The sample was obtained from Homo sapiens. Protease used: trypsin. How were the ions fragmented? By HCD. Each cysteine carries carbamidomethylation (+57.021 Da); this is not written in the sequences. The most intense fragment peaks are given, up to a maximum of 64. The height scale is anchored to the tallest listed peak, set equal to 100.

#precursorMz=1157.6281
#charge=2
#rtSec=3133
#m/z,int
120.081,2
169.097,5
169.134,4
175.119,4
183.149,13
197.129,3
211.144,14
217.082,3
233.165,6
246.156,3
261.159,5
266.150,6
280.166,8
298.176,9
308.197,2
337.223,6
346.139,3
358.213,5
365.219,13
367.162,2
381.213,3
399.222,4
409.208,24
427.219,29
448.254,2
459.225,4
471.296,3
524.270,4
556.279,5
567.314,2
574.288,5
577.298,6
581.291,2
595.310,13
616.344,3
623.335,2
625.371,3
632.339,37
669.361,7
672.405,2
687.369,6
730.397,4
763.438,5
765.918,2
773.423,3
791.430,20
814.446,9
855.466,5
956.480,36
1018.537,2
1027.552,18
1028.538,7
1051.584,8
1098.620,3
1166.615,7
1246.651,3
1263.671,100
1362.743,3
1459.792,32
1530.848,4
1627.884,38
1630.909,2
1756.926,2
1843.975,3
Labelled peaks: 175.119: y1 +R, 246.156: y2 +A, 616.344: y5 +Q[Deamidated]QL, 956.480: y8 +PNE, 1166.615: y10 +PI, 1263.671: y11 +P, 632.339: y11++, 1362.743: y12 +V, 1459.792: y13 +P, 730.397: y13++, 765.918: y14++ +A, 1627.884: y15 +P, 814.446: y15++, 1756.926: y16 +E, 1843.975: y17 +S, 1027.552: y19++ +PL, 261.159: b2 +FI, 358.213: b3 +P, 471.296: b4 +L, 687.369: b6 +SE, 855.466: b8 +PA, 1051.584: b10 +PV, 1246.651: y11-NH3, 623.335: y11-H2O++, 1018.537: y19-H2O++, 669.361: b6-H2O, 233.165: a2, 169.097: internal PA, 169.134: internal PV-CO, 183.149: internal IP-CO, 197.129: internal PV, 211.144: internal IP, 217.082: internal SE, 266.150: internal PAP, 280.166: internal PLS-H2O, 298.176: internal PLS, 308.197: internal PPI, 365.219: internal PAPV, 427.219: internal PLSE, 524.270: internal PLSEP, 595.310: internal PLSEPA, 120.081: imm F
Proposed sequence: FIPLSEPAPVPPIPNEQ[Deamidated]QLAR
Probability: 50%
Not ruled out: FIPLSEPAPVPPIPNEQQ[Deamidated]LAR (45%)
The doubt is over which residue is modified.
Protein: COP9 signalosome complex subunit 8 (COPS8, Q99627)
Species: Homo sapiens